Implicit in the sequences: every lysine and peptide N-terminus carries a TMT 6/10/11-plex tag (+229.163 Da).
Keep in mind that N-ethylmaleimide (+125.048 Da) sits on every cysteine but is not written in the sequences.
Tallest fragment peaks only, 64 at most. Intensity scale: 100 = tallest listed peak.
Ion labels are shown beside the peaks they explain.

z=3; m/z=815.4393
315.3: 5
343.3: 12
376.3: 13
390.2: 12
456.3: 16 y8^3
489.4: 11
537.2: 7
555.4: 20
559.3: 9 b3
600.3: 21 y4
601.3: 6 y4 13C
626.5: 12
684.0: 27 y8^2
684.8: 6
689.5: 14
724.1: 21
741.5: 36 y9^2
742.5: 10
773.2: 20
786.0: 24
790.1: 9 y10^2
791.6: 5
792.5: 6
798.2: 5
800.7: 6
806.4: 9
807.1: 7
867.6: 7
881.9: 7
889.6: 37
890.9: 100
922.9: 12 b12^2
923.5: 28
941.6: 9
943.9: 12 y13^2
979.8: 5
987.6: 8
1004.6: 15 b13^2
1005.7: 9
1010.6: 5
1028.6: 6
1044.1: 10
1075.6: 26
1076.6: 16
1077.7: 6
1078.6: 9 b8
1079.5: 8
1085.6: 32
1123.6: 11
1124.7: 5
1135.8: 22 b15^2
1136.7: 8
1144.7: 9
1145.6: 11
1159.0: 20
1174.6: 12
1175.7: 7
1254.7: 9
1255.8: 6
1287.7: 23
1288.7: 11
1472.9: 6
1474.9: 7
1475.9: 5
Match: ELSPPLPDKFFDYFDR - 0.98
Modified residues: only the fixed ones; Calculated mass: 2443.2829 Da; Precursor mass error: +5.4 ppm; Matched intensity: 22%; Bond coverage: 7 of 15; Source protein: Phosphatidylcholine:ceramide cholinephosphotransferase 2 (Sgms2, Q9D4B1); Residues: 108-123; Order not shown by the fragments: E1-S3, P4-L6, K9-D12, F14-D15

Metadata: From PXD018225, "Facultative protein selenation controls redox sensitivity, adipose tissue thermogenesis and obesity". The sample material stems from Mus musculus. Proteins were subjected to digestion with trypsin. Instrument: LTQ Orbitrap Velos, CID. Low-resolution MS/MS; allow 0.5 m/z on fragment masses.